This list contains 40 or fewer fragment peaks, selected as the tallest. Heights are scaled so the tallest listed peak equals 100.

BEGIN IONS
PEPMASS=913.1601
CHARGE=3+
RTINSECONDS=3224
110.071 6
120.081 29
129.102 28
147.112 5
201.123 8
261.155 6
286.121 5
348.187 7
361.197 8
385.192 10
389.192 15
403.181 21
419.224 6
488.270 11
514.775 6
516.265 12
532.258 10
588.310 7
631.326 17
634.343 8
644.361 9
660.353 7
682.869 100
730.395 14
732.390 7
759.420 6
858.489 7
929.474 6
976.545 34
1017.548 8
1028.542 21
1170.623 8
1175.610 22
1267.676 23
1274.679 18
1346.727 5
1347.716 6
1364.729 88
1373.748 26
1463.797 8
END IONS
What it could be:
#1 ISSDLKPGMVFVVPPGHPFVTIASNK | confident
Mods: none | Calculated monoisotopic mass: 2736.4673 Da | Intensity explained: 90% | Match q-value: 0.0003 | Precursor neutral mass: 2736.458 Da
Peak labels: 682.869: y13++; 1364.729: y13; 976.545: y9; 120.081: imm F; 129.102: y1-H2O; 1373.748: b13; 1267.676: y12; 1175.610: b11; 1028.542: b10; 403.181: b4; 1274.679: b12; 631.326: int. PGMVFV; 389.192: int. PPGH; 516.265: b5; 488.270: a5; 532.258: int. PGMVF; 385.192: int. PGMV; 644.361: b6; 634.343: y12++; 201.123: b2; 1170.623: y11; 1463.797: y14; 588.310: b11++; 348.187: y3; 419.224: y4; 929.474: b9; 110.071: imm H; 514.775: b10++; 261.155: y2; 147.112: y1; 1346.727: y13-H2O; 286.121: int. PGM

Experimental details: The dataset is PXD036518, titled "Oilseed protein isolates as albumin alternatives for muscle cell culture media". Sample details: organism: Glycine max; material: soybean protein isolate; extract: alkaline extraction, acid precipitation, soluble at pH 7.2, ultrafiltration 3 kDa. enzyme=trypsin. How were the spectra acquired? On Orbitrap Exploris 480, using HCD.